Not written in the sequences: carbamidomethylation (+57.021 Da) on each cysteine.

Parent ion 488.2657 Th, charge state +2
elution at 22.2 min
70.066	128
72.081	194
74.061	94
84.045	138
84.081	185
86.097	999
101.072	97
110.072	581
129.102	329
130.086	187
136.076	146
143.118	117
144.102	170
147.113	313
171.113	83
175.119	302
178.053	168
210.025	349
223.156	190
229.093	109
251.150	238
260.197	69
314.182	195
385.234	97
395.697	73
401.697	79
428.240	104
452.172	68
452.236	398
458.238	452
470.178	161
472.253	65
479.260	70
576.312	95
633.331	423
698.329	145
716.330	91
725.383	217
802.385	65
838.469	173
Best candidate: HLNSYTIK
Confidence: 95%
Modified residues: none | Chemical formula: C44H70N12O13 | Calculated monoisotopic mass: 974.5185 Da | Precursor error: -1.7 ppm | Matched intensity: 49% | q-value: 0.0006 | Source protein: Fibronectin (FN1, P02751) | Residues: 662-669 | Peptide ends: one end was not made by the enzyme
Annotation: {"74.061": "T immonium", "84.081": "K-NH3 immonium", "86.097": "L/I immonium", "110.072": "H immonium", "129.102": "y1-H2O", "130.086": "y1-NH3", "136.076": "Y immonium", "147.113": "y1", "223.156": "a2", "251.150": "b2", "260.197": "y2", "479.260": "precursor-H2O 2+", "698.329": "b6-H2O", "716.330": "b6", "725.383": "y6", "838.469": "y7"}

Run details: Taxonomy: Homo sapiens. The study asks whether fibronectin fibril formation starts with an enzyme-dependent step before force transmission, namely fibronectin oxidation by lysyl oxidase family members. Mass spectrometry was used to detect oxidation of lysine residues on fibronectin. Proteins reduced with DTT, alkylated with iodoacetamide, trypsin digested in solution or in gel; C18 desalting; reverse-phase nanoLC on a Reprosil capillary; Q Exactive Plus or HF, positive mode, top 10 or top 18 HCD; MaxQuant or Andromeda search with lysine oxidation as a variable modification. The proteins underwent trypsin digestion. How were the ions fragmented? By HCD.